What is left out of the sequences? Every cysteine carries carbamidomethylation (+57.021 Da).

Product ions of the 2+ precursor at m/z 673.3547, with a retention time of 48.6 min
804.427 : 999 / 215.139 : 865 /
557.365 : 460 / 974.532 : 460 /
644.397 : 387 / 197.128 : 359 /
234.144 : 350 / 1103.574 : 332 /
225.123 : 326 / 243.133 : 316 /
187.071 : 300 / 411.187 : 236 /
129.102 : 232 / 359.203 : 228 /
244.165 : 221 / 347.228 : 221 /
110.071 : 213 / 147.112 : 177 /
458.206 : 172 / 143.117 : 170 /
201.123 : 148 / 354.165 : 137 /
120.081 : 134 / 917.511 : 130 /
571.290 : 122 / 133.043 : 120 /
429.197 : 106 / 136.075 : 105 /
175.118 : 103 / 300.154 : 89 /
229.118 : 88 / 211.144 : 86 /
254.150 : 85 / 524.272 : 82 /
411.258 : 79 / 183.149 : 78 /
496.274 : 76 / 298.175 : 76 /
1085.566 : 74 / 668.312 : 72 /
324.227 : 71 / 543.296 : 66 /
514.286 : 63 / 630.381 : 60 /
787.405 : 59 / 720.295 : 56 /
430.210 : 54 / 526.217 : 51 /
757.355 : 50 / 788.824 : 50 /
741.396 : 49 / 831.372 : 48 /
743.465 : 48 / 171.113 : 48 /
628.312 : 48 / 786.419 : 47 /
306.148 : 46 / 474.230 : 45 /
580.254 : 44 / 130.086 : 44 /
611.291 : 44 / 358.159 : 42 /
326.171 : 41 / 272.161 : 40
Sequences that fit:
1. ELEGICSPIISK (confidence 99%)
Chemical formula: C58H100N14O20S
Mass error: -0.8 ppm
Cleavages seen: 9 of 11
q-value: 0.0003
Explained peaks: 147.11 y1; 234.14 y2; 347.23 y3; 557.37 y5; 644.40 y6; 804.43 y7; 917.51 y8; 974.53 y9; 1103.57 y10; 243.13 b2; 429.20 b4; 129.10 y1-H2O; 130.09 y1-NH3; 786.42 y7-H2O; 787.41 y7-NH3; 1085.57 y10-H2O; 225.12 b2-H2O; 354.17 b3-H2O; 411.19 b4-H2O; 524.27 b5-H2O; 215.14 a2; 143.12 int(GI-CO); 171.11 int(GI); 183.15 int(PI-CO); 187.07 int(EG); 201.12 int(IS); 211.14 int(PI); 298.18 int(SPI); 300.15 int(LEG); 324.23 int(PII); 411.26 int(SPII); 458.21 int(ICSP); 133.04 Imm-C(cam)

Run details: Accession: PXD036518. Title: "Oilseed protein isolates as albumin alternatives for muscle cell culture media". Sample details: organism: Brassica napus; material: rapeseed protein isolate; extract: alkaline extraction, acid precipitation, soluble at pH 7.2, ultrafiltration 3 kDa. Proteins were cut into peptides with trypsin. MS2 spectra: HCD, acquired on Orbitrap Exploris 480.